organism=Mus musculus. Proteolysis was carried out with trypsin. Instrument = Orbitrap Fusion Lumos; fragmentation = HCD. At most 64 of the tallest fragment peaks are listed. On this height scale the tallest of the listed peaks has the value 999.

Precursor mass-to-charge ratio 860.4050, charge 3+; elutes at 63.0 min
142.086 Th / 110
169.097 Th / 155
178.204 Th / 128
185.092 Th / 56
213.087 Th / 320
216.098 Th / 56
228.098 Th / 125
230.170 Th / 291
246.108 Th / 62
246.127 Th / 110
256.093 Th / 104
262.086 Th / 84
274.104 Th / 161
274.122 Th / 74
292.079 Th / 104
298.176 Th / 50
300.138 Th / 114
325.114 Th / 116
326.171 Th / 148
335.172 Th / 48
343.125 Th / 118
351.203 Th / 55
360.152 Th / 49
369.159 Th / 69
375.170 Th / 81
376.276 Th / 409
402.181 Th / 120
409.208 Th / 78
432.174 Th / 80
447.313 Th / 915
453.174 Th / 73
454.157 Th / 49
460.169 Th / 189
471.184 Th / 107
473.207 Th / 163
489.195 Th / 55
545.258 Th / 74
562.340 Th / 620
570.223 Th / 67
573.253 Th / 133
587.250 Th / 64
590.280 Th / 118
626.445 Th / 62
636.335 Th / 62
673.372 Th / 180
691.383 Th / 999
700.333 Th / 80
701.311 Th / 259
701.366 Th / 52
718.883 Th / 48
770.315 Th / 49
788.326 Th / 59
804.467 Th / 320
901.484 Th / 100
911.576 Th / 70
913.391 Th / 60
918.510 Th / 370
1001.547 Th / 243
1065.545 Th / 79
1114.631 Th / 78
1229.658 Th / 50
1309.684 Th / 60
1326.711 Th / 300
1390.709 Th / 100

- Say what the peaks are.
  * 691.383 = y(4)
* 447.313 = y(2)
* 562.340 = y(3)
* 376.276 = y(1)
* 918.510 = y(6)
* 213.087 = internal-PD
* 804.467 = y(5)
* 1326.711 = y(10)-CH4SO
* 230.170 = whole tag
* 701.311 = internal-PAMC[Carbamidomethyl]LQ
* 1001.547 = y(7)-CH4SO
* 460.169 = internal-PAMC[Carbamidomethyl]
* 673.372 = y(4)-H2O
* 473.207 = internal-PDIM[Oxidation]
* 274.104 = b(3)
* 169.097 = internal-PA
* 326.171 = internal-PDI
* 573.253 = internal-PAMC[Carbamidomethyl]L
* 402.181 = internal-C[Carbamidomethyl]LQ
* 343.125 = b(4)-H2O
* 300.138 = internal-PAM
* 246.127 = internal-C[Carbamidomethyl]L-CO
* 471.184 = b(5)-H2O
* 256.093 = b(3)-H2O
* 292.079 = internal-MC[Carbamidomethyl]
* 901.484 = y(6)-NH3
* 1390.709 = y(10)
* 262.086 = internal-M[Oxidation]N
* 375.170 = internal-IM[Oxidation]N
* 700.333 = internal-PDIM[Oxidation]NL
* 1065.545 = y(7)
* 1114.631 = y(8)-CH4SO
* 274.122 = internal-C[Carbamidomethyl]L
* 587.250 = internal-PDIM[Oxidation]N
* 246.108 = a(3)
* 788.326 = b(8)
* 185.092 = internal-PD-CO
* 216.098 = internal-SQ
* 489.195 = b(5)
* 1229.658 = y(9)-CH4SO
* 770.315 = b(8)-H2O

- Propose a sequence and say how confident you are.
  DGTSQPAMC[Carbamidomethyl]LQPDIM[Oxidation]NLEDAK[TMT6plex]
Confidence: 99%

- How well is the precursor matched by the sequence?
  The theoretical value, m/z 860.4045, yields a relative error of +0.6 ppm.

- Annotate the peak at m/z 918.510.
  m/z 918.510 = y(6); the last 6 residues (NLEDAK), charge 1+.

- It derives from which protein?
  Pyrethroid hydrolase Ces2a (Ces2a, Q8QZR3), residues 87 to 107.

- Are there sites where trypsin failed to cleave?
  None.